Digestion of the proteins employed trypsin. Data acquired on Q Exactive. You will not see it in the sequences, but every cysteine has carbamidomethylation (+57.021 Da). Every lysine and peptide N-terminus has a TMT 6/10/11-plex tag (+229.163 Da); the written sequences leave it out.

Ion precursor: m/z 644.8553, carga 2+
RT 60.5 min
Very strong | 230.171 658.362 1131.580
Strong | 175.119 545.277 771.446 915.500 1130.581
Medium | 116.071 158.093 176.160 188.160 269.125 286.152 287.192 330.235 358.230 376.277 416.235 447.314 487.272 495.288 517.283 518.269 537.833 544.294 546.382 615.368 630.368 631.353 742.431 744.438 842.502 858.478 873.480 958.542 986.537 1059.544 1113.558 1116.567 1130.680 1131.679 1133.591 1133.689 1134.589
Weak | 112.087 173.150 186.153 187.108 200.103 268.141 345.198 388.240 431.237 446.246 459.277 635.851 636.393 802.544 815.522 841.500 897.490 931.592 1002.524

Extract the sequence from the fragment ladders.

Charge 2+ and m/z 644.8553 put the neutral mass of the precursor at 1287.696 Da.

Series: y; read from: C-terminus; start: water plus a proton (19.018):
y1 175.119: +156.101 = R
y? 431.237: +256.118 = a mass that would fit Q + Q
y? 518.269: +87.032 = S
y? 631.353: +113.084 = L/I
y? 744.438: +113.085 = L/I
y? 873.480: +129.042 = E
y? 1002.524: +129.044 = E
What is left from the last y ion to MH+: 286.18 = G with the terminal +229.16

From the N-terminus, the b series, with one proton (1.007) as its origin:
b1 287.192: +286.185 = G with the terminal +229.16
b2 416.235: +129.043 = E
b3 545.277: +129.042 = E
b4 658.362: +113.085 = L/I
b5 771.446: +113.084 = L/I
b6 858.478: +87.032 = S
b7 915.500: +57.022 = G
b8 986.537: +71.037 = A
From the final b ion to the full peptide (MH+, water subtracted): 284.16 = a mass that would fit Q + R

Across the two ladders, b 986.537 to the complement of y 175.119: 128.05 = Q

GEEILSGAQR is the matched peptide, and its calculated mass is 1287.699 Da. Note that the steps do not separate L from I.

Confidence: 99%
Fragment assignments:
imm R-NH3	112.087
y1-NH3	158.093
y1	175.119
whole tag	230.171
y2-NH3	286.152
b1	287.192
a2	388.240
b2	416.235
y4	431.237
a3	517.283
y5	518.269
b3	545.277
a4	630.368
y6	631.353
prec-H2O++	635.851
b4	658.362
y7	744.438
b5	771.446
b6	858.478
y8	873.480
b7-H2O	897.490
b7	915.500
a8	958.542
b8	986.537
y9	1002.524